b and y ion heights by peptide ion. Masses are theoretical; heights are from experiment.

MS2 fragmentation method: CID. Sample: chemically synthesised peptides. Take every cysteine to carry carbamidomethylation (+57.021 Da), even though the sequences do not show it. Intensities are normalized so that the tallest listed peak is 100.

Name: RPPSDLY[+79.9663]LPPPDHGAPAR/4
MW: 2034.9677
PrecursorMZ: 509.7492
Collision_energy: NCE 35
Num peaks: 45
175.1190 2 y1
207.6266 1 y4++
241.7893 2 y7+++
246.1561 2 y2
254.1611 5 b2
304.6668 7 y6++
333.6821 13 b6++
338.8420 100 y10+++
343.2088 3 y3
351.2139 2 b3
362.1803 2 y7++
376.5367 18 y11+++
410.7067 31 y8++
414.2459 2 y4
438.2459 5 b4
455.1969 45 b7++
457.5466 6 y12+++
459.2330 65 y9++
471.2674 9 y5
495.2413 20 y13+++
533.5836 3 y14+++
541.5836 7 b14+++
553.2729 7 b5
560.2654 13 b9++
562.5943 4 y15+++
564.3015 28 y11++
565.2626 10 b15+++
594.9452 14 y16+++
597.6136 3 b16+++
608.3263 26 y6
621.2926 5 b17+++
627.2961 6 y17+++
657.3181 8 b11++
666.3569 6 b6
685.8163 9 y12++
714.8316 4 b12++
723.3533 2 y7
742.3583 3 y13++
783.3610 1 b13++
820.4060 19 y8
847.3903 2 b15++
891.9142 4 y16++
909.3866 23 b7
917.4588 2 y9
1022.4707 12 b8

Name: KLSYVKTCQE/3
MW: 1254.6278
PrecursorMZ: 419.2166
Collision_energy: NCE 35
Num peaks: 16
148.0604 11 y1
242.1863 1 b2
276.1190 2 y2
296.1787 14 b5++
333.1498 2 y5++
360.2262 13 b6++
382.6840 3 y6++
410.7500 6 b7++
490.7653 26 b8++
492.2816 33 b4
507.7317 2 y8++
537.1973 7 y4
554.7946 100 b9++
564.2737 5 y9++
591.3501 20 b5
665.2923 9 y5

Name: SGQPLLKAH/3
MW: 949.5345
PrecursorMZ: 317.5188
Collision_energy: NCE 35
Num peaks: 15
145.0608 26 b2
156.0768 11 y1
227.1139 3 y2
234.6501 3 y4++
273.1194 7 b3
291.1921 3 y5++
339.7185 100 y6++
355.2088 5 y3
370.1721 20 b4
398.2398 5 b8++
403.7478 32 y7++
432.2585 69 y8++
468.2929 14 y4
483.2562 3 b5
678.4297 1 y6